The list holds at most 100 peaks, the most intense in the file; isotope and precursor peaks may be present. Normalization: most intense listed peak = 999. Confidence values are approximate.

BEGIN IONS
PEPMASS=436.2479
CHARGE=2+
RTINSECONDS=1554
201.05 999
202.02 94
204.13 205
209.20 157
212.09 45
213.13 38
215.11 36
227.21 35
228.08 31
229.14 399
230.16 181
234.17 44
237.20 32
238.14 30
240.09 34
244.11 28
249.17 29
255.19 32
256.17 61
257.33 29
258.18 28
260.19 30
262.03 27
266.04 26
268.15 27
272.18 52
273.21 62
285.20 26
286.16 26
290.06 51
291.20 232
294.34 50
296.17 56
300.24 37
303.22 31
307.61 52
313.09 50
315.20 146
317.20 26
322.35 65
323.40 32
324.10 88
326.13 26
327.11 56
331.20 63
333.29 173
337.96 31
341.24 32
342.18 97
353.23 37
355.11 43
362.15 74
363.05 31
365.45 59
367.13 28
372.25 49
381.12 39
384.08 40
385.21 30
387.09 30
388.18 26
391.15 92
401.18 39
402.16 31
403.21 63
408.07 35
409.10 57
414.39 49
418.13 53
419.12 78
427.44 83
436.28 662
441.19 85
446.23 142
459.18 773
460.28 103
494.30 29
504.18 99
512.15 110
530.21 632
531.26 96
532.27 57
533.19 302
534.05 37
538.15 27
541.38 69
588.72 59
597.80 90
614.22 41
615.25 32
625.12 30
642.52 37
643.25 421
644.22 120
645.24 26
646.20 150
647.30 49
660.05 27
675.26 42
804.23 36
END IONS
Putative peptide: DLIAPASGK
Est. probability: 99%
Mods: none
Chemical formula: C38H66N10O13
Precursor mass error: +0.2 ppm
Explained intensity: 45%
Source protein: Stage IV sporulation protein FA (spoIVFA, P26936)
Observed mass: 870.481 Da
Annotated peaks: 201.05 [a2] | 459.18 [y5] | 530.21 [y6] | 643.25 [y7] | 229.14 [b2] | 291.20 [y3] | 204.13 [y2] | 644.22 [y7 13C] | 460.28 [y5 13C] | 342.18 [b3] | 531.26 [y6 13C] | 324.10 [b3-H2O] | 441.19 [y5-H2O] | 427.44 [precursor-H2O++] | 362.15 [y4]

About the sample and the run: Sample from Bacillus subtilis subsp. subtilis NCIB 3610 = ATCC 6051 = DSM 10. Digest: trypsin. Fragmentation was done with HCD. MS2 resolution: low (0.5 m/z tolerance).